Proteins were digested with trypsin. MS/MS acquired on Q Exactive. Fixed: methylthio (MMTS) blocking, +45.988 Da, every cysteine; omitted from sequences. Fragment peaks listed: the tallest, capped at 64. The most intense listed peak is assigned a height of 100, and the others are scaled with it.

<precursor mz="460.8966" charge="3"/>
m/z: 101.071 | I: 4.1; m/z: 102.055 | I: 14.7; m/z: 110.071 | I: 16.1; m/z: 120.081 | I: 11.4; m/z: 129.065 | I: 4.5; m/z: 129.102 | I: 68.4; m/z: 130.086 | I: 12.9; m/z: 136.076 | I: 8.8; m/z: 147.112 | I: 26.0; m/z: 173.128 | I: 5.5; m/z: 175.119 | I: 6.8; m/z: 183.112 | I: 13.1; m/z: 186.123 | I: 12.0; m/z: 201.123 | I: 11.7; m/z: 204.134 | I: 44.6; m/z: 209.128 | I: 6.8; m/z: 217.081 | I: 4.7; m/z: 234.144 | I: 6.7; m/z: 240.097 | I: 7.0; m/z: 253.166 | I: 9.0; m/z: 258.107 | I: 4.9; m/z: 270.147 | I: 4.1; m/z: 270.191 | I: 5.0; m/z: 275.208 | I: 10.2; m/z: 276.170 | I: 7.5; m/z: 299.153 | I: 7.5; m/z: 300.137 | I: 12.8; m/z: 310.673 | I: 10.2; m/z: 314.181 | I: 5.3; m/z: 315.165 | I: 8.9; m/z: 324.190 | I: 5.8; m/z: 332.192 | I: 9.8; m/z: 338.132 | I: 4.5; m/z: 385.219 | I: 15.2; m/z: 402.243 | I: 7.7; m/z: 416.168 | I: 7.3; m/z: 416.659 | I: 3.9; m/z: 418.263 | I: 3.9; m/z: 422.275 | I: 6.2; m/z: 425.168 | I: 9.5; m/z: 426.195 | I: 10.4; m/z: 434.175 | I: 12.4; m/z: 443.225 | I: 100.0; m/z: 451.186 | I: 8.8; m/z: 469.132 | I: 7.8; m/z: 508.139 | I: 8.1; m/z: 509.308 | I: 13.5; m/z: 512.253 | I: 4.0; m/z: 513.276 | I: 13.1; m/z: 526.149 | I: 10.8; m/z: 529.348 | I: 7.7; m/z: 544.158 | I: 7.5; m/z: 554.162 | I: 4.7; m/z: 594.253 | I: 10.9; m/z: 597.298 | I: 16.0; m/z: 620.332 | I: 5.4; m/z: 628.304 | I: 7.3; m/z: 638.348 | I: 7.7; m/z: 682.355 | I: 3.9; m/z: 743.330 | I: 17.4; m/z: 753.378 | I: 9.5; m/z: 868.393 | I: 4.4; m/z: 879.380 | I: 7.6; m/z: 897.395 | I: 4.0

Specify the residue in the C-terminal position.
That is lysine (K).

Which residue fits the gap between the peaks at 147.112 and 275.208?
Gap 128.096: lysine (K), residue mass 128.095.

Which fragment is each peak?
y1 147.112
y2 275.208
y3 422.275
y4 509.308
y5 638.348
y6 753.378
y7 868.393
b2 270.191
b3 385.219
b4 513.276
b5 628.304
b6 743.330
y1-H2O 129.102
y1-NH3 130.086
y5-H2O 620.332
y5-H2O^2 310.673
y7-NH3^2 426.195
b2-NH3 253.166
imm(Q) 101.071
imm(E) 102.055
imm(F) 120.081

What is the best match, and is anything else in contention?
LRDQN[Deamidated]DESFKK
Chance of being right: 0.98
Runners-up: none

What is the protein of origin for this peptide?
RING finger protein PSH1 (PSH1, Q12161), residues 96 to 106.

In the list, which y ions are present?
y1, y2, y3, y4, y5, y6 and y7.

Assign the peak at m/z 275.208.
Ion: y2. m/z: 275.208. Corresponds to the last 2 residues (KK), charge 1+.